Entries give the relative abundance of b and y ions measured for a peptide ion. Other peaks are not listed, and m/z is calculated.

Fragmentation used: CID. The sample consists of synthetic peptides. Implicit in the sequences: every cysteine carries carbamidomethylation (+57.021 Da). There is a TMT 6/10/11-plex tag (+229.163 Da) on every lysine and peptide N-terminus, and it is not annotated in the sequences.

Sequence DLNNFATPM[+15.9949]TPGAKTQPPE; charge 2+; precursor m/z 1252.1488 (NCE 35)
458.281 / 10 b2+, 572.324 / 50 b3+, 686.367 / 111 b4+, 833.435 / 242 b5+, 904.473 / 363 b6+
928.530 / 71 y6+, 967.016 / 61 b14++, 999.567 / 30 y7+, 1005.520 / 737 b7+, 1017.540 / 81 b15++
1056.589 / 20 y8+, 1081.569 / 999 b16++, 1102.573 / 10 b8+, 1130.096 / 40 b17++, 1153.641 / 353 y9+
1254.689 / 50 y10+, 1350.656 / 111 b10+, 1401.724 / 10 y11+, 1498.777 / 494 y12+, 1575.767 / 20 b13+
1599.825 / 111 y13+, 1670.862 / 61 y14+, 1817.931 / 20 y15+, 1931.973 / 10 y16+, 1933.025 / 20 b14+

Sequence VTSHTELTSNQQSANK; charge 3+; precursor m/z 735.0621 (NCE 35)
327.692 / 21 b4++, 329.239 / 11 b1+, 376.276 / 204 y1+, 378.216 / 64 b5++, 388.727 / 21 y5++
430.286 / 21 b2+, 442.737 / 279 b6++, 452.756 / 21 y6++, 490.319 / 494 y2+, 499.279 / 301 b7++
509.778 / 21 y7++, 517.318 / 43 b3+, 549.803 / 226 b8++, 553.294 / 43 y8++, 561.356 / 365 y3+
593.319 / 118 b9++, 603.817 / 64 y9++, 648.388 / 741 y4+, 650.341 / 247 b10++, 654.377 / 107 b4+
660.359 / 64 y10++, 714.370 / 999 b11++, 724.881 / 64 y11++, 755.425 / 43 b5+, 775.405 / 43 y12++
776.446 / 344 y5+, 778.399 / 817 b12++, 821.915 / 344 b13++, 843.934 / 32 y13++, 857.434 / 226 b14++
884.468 / 86 b6+, 887.450 / 75 y14++, 904.505 / 129 y6+, 914.455 / 290 b15++, 937.974 / 21 y15++
997.552 / 118 b7+, 1018.548 / 129 y7+, 1098.599 / 75 b8+, 1105.580 / 140 y8+, 1185.631 / 54 b9+
1206.628 / 64 y9+, 1299.674 / 32 b10+, 1319.712 / 11 y10+, 1427.733 / 11 b11+

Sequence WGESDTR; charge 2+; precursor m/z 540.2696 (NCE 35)
175.119 / 30 y1+, 276.167 / 679 y2+, 416.250 / 20 b1+, 478.226 / 30 y4+, 602.314 / 40 b3+
664.290 / 10 y6+, 804.373 / 999 b5+, 905.420 / 20 b6+

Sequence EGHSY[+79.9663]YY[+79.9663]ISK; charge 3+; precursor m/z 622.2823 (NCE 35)
277.150 / 20 b3++, 320.666 / 40 b4++, 359.213 / 40 b1+, 376.276 / 280 y1+, 416.234 / 40 b2+
442.181 / 240 b5++, 463.308 / 619 y2+, 491.746 / 200 y5++, 523.713 / 310 b6++, 553.293 / 210 b3+
576.392 / 400 y3+, 613.261 / 220 y6++, 640.325 / 70 b4+, 645.228 / 999 b7++, 656.777 / 60 y7++
701.770 / 190 b8++, 725.306 / 10 y8++, 745.286 / 50 b9++, 753.817 / 50 y9++, 819.422 / 190 y4+
883.355 / 90 b5+, 982.485 / 140 y5+

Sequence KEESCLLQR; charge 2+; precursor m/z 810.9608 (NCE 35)
303.178 / 50 y2+, 416.262 / 20 y3+, 453.229 / 10 y7++, 466.776 / 20 b4++, 529.346 / 60 y4+
546.792 / 360 b5++, 587.428 / 270 b1+, 603.334 / 519 b6++, 659.876 / 639 b7++, 689.376 / 90 y5+
716.471 / 370 b2+, 723.905 / 999 b8++, 776.408 / 699 y6+, 845.513 / 480 b3+, 905.451 / 390 y7+
932.545 / 60 b4+, 1034.494 / 360 y8+, 1092.576 / 50 b5+, 1205.660 / 160 b6+, 1318.744 / 180 b7+
1446.803 / 370 b8+

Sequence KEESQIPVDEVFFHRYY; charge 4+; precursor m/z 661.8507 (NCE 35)
294.218 / 20 b1++, 319.656 / 70 y4++, 344.508 / 20 y7+++, 345.145 / 30 y2+, 358.739 / 50 b2++
387.522 / 40 y8+++, 393.190 / 40 y5++, 423.260 / 90 b3++, 458.887 / 40 y10+++, 466.776 / 130 b4++
491.238 / 30 y11+++, 501.246 / 170 y3+, 516.259 / 130 y7++, 528.933 / 50 y12+++, 530.806 / 260 b5++
580.780 / 729 y8++, 587.428 / 999 b1+, 600.630 / 10 y14+++, 635.874 / 140 b7++, 638.305 / 350 y4+
643.644 / 200 y15+++, 685.408 / 180 b8++, 686.658 / 60 y16+++, 687.828 / 30 y10++, 715.386 / 90 b14+++
716.471 / 40 b2+, 736.354 / 90 y11++, 742.922 / 290 b9++, 767.419 / 170 b15+++, 785.373 / 290 y5+
792.896 / 40 y12++, 807.443 / 929 b10++, 821.774 / 40 b16+++, 845.513 / 50 b3+, 856.977 / 480 b11++
930.511 / 190 b12++, 932.545 / 300 b4+, 964.963 / 60 y15++, 1004.046 / 30 b13++, 1031.510 / 40 y7+
1160.552 / 20 y8+, 1173.688 / 50 b6+, 1275.579 / 20 y9+

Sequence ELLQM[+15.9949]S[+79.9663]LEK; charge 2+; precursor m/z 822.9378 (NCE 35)
359.213 / 999 b1+, 376.276 / 859 y1+, 393.204 / 40 y4++, 466.722 / 30 y5++, 472.297 / 370 b2+
505.318 / 270 y2+, 530.751 / 50 y6++, 585.381 / 370 b3+, 587.293 / 90 y7++, 618.402 / 709 y3+
643.835 / 70 y8++, 713.440 / 619 b4+, 785.401 / 280 y4+, 860.475 / 190 b5+, 932.436 / 150 y5+
1027.473 / 40 b6+, 1060.495 / 20 y6+, 1140.557 / 30 b7+, 1173.579 / 130 y7+, 1269.600 / 250 b8+
1286.663 / 190 y8+